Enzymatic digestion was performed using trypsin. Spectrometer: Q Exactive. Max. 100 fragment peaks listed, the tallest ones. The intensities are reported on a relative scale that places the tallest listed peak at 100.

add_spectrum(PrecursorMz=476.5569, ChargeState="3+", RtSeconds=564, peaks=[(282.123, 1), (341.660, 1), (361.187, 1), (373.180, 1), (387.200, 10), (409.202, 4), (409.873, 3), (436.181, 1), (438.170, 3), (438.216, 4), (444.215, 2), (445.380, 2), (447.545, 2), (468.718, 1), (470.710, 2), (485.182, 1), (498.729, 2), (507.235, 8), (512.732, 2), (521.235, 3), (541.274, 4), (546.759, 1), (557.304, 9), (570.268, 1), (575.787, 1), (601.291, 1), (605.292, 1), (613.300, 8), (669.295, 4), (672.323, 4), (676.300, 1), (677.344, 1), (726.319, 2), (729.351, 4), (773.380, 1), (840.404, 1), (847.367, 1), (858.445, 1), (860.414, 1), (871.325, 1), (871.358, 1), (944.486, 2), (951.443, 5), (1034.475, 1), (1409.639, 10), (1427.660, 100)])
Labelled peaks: 1427.660 (p) | 387.200 (y3) | 557.304 (y5) | 613.300 (y12^2) | 672.323 (y6) | 729.351 (y7) | 541.274 (y10^2) | 409.202 (y12^3) | 521.235 (b11^2) | 447.545 (y13^3) | 944.486 (y9) | 575.787 (y11-H2O^2) | 436.181 (b9^2) | 871.358 (b9)
Best hit: SDGSHSKGDGIPDR
Estimated probability: 0.99
Mods: none; Calculated monoisotopic mass: 1426.6437 Da; Share of listed intensity explained: 69%; Backbone bonds with an ion: 8 of 13; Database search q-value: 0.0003; Precursor neutral mass: 1426.649 Da